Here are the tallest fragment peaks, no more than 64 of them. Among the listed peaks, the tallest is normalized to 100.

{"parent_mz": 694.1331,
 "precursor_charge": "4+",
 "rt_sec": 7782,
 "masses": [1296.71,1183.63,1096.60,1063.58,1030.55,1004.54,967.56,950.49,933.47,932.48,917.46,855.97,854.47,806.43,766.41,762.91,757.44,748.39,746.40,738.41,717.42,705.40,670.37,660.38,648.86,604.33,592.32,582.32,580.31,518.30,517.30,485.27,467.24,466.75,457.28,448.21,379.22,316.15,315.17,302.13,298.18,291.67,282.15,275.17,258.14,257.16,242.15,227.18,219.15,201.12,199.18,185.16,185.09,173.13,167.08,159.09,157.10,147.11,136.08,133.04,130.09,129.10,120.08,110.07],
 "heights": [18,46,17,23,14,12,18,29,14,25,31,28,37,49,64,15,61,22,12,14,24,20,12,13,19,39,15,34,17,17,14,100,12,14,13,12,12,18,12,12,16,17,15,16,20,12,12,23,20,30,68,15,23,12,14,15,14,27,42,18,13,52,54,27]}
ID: KDGLAPPSPSLVSDLLSELHISEIQK - strong, 90%
Mods: none; Monoisotopic mass: 2772.4909 Da; Precursor mass error: +4.5 ppm; Bonds covered: 18 of 25; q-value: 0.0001; Protein's organism: Mus musculus
Assignments: y1 = 147.11, y2 = 275.17, y4 = 517.30, y5 = 604.33, y6 = 717.42, y7 = 854.47, y8 = 967.56, y9 = 1096.60, y10 = 1183.63, y10²⁺ = 592.32, y11 = 1296.71, y11²⁺ = 648.86, y12²⁺ = 705.40, y13²⁺ = 762.91, y14²⁺ = 806.43, y15²⁺ = 855.97, b5 = 485.27, b6 = 582.32, b6²⁺ = 291.67, b8 = 766.41, b10 = 950.49, b11 = 1063.58, y1-H2O = 129.10, y1-NH3 = 130.09, y2-H2O = 257.16, y2-NH3 = 258.14, b8-H2O = 748.39, b10-H2O = 932.48, b10-NH3 = 933.47, b10-H2O²⁺ = 466.75, b10-NH3²⁺ = 467.24, a5 = 457.28, int(PS-CO) = 157.10, int(PS-H2O) = 167.08, int(SL-CO) = 173.13, int(PS) = 185.09, int(LL-CO) = 199.18, int(SL) = 201.12, int(LL) = 227.18, int(IQ) = 242.15, int(PPS) = 282.15, int(PSL) = 298.18, int(VSD) = 302.13, imm H = 110.07

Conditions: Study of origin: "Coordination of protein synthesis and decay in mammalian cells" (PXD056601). Taxon: Mus musculus. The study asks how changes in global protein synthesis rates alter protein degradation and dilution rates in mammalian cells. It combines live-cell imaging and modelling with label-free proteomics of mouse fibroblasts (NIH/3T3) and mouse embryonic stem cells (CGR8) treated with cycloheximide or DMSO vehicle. The protein sample was treated with trypsin for digestion. Spectra were recorded on Orbitrap Exploris 480 using HCD fragmentation.